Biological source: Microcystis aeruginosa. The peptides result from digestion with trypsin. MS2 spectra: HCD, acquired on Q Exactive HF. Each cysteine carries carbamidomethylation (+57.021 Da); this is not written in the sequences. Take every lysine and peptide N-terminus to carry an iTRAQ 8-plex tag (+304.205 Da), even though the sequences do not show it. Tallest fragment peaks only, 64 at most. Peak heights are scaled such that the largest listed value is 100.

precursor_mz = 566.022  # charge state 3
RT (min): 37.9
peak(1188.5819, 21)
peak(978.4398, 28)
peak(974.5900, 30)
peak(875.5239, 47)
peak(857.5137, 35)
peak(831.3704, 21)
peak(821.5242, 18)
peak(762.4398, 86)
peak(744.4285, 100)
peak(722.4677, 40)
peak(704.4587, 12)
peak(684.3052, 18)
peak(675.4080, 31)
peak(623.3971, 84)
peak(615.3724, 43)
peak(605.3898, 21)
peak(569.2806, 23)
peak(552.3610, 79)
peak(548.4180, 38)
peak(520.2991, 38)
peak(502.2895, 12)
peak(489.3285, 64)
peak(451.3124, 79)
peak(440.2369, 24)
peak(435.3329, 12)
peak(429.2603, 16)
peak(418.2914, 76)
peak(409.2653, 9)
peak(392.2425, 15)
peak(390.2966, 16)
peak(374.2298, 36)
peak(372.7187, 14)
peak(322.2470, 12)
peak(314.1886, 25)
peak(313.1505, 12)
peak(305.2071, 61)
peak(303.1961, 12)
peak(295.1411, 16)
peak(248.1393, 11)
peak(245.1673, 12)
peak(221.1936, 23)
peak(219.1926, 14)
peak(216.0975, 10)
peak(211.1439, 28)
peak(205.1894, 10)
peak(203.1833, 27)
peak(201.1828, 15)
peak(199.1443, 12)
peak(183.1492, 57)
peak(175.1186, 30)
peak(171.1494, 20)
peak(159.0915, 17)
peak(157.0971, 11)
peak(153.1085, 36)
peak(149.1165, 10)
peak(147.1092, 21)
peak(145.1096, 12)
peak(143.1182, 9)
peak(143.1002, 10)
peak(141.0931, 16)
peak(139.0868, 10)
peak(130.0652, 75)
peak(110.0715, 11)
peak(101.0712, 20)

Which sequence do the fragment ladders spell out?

Neutral precursor mass: 1695.044 Da, from m/z 566.022 at charge 3+.

Take water plus a proton (19.018) as the start and read the y series from the C-terminus:
y1 451.3124: +432.2946 = K(+304.21)
y2 552.3610: +101.0486 = T
y3 623.3971: +71.0361 = A
y4 722.4677: +99.0706 = V
y5 821.5242: +99.0565 = V
From the final y ion to the full peptide (MH+): 874.53 = a stretch of undetermined residues

b series (read from the N-terminus; start 1.007, a proton):
b1 418.2914: +417.2841 = L/I with the terminal +304.21
b2 489.3285: +71.0371 = A
b3 675.4080: +186.0795 = W
b4 762.4398: +87.0318 = S
b5 875.5239: +113.0841 = L/I
b6 974.5900: +99.0661 = V

The matching sequence is IAWSIVVATK, which has a calculated mass of 1695.054 Da. Caveat: nothing in these steps tells L from I.

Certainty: 99%
Annotated peaks: 451.3124: y1, 552.3610: y2, 623.3971: y3, 722.4677: y4, 821.5242: y5, 418.2914: b1, 489.3285: b2, 675.4080: b3, 762.4398: b4, 875.5239: b5, 974.5900: b6, 605.3898: y3-18, 303.1961: y3-18^2+, 704.4587: y4-18, 744.4285: b4-18, 857.5137: b5-18, 390.2966: a1, 171.1494: internal-VV-28, 199.1443: internal-VV, 159.0915: W immonium